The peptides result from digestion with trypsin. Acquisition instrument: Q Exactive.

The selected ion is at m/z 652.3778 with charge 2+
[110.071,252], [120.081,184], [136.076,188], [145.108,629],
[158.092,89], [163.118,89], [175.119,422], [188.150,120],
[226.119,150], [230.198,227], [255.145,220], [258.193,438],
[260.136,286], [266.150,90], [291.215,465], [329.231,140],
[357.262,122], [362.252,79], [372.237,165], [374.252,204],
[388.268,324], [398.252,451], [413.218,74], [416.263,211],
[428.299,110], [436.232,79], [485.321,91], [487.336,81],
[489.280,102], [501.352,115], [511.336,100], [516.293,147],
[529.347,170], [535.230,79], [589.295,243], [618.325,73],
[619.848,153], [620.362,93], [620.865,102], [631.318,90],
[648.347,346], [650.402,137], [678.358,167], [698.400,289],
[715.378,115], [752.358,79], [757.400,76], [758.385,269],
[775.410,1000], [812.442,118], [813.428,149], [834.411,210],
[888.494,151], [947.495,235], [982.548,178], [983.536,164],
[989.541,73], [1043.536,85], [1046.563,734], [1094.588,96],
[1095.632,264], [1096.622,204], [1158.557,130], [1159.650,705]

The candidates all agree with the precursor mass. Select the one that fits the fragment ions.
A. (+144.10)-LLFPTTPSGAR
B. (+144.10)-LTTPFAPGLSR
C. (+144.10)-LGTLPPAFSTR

(+144.10)-LGTLPPAFSTR, labeled C. Matched b and y fragment ions: 3 for A, 3 for B and 9 for C.

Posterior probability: 99%
Fragment ions: 175.119 is y1 | 678.358 is y6 | 775.410 is y7 | 888.494 is y8 | 989.541 is y9 | 1046.563 is y10 | 258.193 is b1 | 416.263 is b3 | 529.347 is b4 | 158.092 is y1-NH3 | 757.400 is y7-H2O | 758.385 is y7-NH3 | 398.252 is b3-H2O | 511.336 is b4-H2O | 230.198 is a1 | 388.268 is a3 | 501.352 is a4 | 266.150 is int. PPA | 413.218 is int. PPAF | 120.081 is imm. F | 145.108 is tag ion